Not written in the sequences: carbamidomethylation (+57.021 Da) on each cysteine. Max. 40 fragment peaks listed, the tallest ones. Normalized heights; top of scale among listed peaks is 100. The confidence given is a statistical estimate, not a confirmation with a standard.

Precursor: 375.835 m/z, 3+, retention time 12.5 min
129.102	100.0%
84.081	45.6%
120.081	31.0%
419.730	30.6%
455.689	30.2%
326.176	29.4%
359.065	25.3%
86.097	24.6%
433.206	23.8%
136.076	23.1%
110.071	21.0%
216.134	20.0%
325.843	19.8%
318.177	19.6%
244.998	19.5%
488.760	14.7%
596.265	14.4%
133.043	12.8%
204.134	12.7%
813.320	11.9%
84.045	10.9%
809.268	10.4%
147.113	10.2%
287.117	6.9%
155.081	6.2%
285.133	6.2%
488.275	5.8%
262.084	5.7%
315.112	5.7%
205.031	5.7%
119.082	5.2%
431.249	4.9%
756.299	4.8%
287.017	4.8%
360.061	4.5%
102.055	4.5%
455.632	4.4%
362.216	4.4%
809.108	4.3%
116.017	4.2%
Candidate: SKPGCYDNGK
Match probability: 99%
Modified residues: only the fixed ones; Calculated mass: 1124.4921 Da; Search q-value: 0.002; Source protein: Fibronectin (FN1, P02751); Location: 48-57; Protein's organism: Homo sapiens; Precursor neutral mass: 1124.483 Da; Termini: one end was not made by the enzyme; Order not fixed by the main ion series: S1-K2
Ion assignments: 129.10 y1-H2O, 84.08 immonium K-NH3, 455.69 y8++, 433.21 y4, 136.08 immonium Y, 216.13 b2, 318.18 y3, 596.27 y5, 133.04 immonium C(cam), 204.13 y2, 813.32 y7, 147.11 y1, 315.11 int(PGC), 756.30 y6

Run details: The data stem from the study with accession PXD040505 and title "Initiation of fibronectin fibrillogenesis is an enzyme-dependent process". Species: Homo sapiens. The digesting enzyme was trypsin. Peptides were fragmented with HCD.